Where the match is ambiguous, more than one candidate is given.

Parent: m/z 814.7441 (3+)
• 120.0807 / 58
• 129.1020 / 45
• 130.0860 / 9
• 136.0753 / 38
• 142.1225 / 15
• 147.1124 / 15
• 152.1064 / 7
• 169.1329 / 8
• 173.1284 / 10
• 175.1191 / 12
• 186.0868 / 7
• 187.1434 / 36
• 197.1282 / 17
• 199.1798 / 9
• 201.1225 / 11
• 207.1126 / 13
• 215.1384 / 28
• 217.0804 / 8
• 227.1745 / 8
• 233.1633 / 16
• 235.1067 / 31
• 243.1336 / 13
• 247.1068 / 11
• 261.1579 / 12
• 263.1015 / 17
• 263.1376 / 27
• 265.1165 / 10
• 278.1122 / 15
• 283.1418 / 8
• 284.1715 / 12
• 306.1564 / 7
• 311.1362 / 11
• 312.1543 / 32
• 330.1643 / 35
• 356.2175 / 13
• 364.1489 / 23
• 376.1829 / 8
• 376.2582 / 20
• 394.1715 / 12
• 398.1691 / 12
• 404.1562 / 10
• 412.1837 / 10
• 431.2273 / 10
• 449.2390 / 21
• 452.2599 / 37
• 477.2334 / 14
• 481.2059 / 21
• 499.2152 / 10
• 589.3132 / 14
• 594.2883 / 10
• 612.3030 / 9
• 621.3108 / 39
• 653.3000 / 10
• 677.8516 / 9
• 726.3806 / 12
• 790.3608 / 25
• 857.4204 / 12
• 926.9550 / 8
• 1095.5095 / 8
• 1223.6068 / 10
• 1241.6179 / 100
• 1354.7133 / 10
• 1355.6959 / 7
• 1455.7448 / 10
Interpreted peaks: y1 (147.1124), y2 (284.1715), y4 (452.2599), y5 (589.3132), y6 (726.3806), y7 (857.4204), y11 (1241.6179), y11++ (621.3108), y12 (1354.7133), y12++ (677.8516), y13 (1455.7448), y16++ (926.9550), b2 (215.1384), b3 (330.1643), b4 (477.2334), y1-H2O (129.1020), y1-NH3 (130.0860), y11-H2O (1223.6068), y11-H2O++ (612.3030), b2-H2O (197.1282), b3-H2O (312.1543), a2 (187.1434), a4 (449.2390), int. LS-CO (173.1284), int. LS (201.1225), int. SF-CO (207.1126), int. TD (217.0804), int. FL-CO (233.1633), int. SF (235.1067), int. YT-H2O (247.1068), int. FL (261.1579), int. DF (263.1015), int. YT (265.1165), int. FY-CO (283.1418), int. HPA (306.1564), int. FY (311.1362), int. TDF (364.1489), int. DFL (376.1829), int. SFY (398.1691), int. FYT (412.1837), int. SFYT (499.2152), imm(F) (120.0807), imm(Y) (136.0753)
Proposed peptide: LTDFLSFYTLPSTVMHHPAHK
Probability: 99%
Modifications: none | Formula: C114H168N28O30S | Theoretical neutral mass: 2441.2202 Da | Cleavages seen: 13 of 20 | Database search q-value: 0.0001 | Protein: Glycylpeptide N-tetradecanoyltransferase 2 (Nmt2, O70311) | Precursor neutral mass: 2441.210 Da

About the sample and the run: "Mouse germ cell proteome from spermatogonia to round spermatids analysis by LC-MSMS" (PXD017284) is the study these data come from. The sample analysed here came from Mus musculus. The sample: material: male germ cells; fraction: fraction 5. Peptides were produced with trypsin as the protease. Run on Q Exactive HF, fragmented with HCD.